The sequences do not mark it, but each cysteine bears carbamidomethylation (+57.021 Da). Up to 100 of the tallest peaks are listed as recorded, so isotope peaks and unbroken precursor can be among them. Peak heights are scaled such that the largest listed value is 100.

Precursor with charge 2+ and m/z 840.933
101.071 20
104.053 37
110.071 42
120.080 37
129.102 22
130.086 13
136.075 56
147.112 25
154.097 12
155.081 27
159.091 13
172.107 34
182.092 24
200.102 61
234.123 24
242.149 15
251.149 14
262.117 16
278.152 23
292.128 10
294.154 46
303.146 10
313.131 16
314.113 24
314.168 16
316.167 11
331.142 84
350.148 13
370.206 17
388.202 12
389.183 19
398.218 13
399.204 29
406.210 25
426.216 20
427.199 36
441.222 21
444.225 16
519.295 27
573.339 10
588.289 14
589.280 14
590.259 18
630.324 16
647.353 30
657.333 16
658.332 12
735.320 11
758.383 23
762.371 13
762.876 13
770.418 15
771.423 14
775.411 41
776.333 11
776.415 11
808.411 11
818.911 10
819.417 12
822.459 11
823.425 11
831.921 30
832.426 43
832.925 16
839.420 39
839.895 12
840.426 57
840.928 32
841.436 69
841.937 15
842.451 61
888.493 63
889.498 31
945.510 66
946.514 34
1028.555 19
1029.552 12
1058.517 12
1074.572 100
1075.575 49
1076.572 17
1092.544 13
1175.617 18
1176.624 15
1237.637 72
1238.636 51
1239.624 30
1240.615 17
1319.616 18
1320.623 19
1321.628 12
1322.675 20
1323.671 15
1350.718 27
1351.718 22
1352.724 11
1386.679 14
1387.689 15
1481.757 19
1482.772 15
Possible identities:
  QAMLYWLQQLQMK 0.99
Elemental formula: C77H121N19O19S2; Organism: Homo sapiens; Residues the ladder does not order: Q1-A2
Fragment matches:
1074.572: y8
331.142: b3
1237.637: y9
888.493: y7
200.102: b2
136.075: immonium Y
1238.636: y9 iso1
1075.575: y8 iso1
832.426: parent-H2O^2 iso1
775.411: y6
104.053: immonium M
427.199: b4-NH3
172.107: a2
840.928: parent^2
889.498: y7 iso1
831.921: parent-H2O^2
647.353: y5
519.295: y4
1350.718: y10
406.210: y3
147.112: y1
182.092: b2-H2O
314.113: b3-NH3
278.152: y2
758.383: y6-NH3
129.102: y1-H2O
1351.718: y10 iso1
101.071: a1
426.216: b4-H2O
389.183: y3-NH3
1481.757: y11
590.259: b5-NH3
370.206: int LQQ
1076.572: y8 iso2
313.131: b3-H2O
832.925: parent-H2O^2 iso2
444.225: b4
630.324: y5-NH3
1482.772: y11 iso1
1387.689: b11-NH3 iso1
242.149: int LQ
589.280: b5-H2O
1386.679: b11-NH3
350.148: int YW
130.086: y1-NH3
159.091: immonium W
388.202: y3-H2O
776.333: b6-NH3
776.415: y6 iso1
1352.724: y10 iso2
316.167: int AML
303.146: a3

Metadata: The sample was taken from Homo sapiens. Conditions of this sample: material: cultured cells; method: SILAC triplex (light, medium, heavy), Q Exactive HCD DDA; mixed cell types: embryonic stem cells, embryonic stem cell-derived MSC, bone marrow-derived MSC; extract: cytosolic protein fraction; fraction: 11. Proteins were subjected to digestion with trypsin. Tandem mass spectra were obtained by HCD.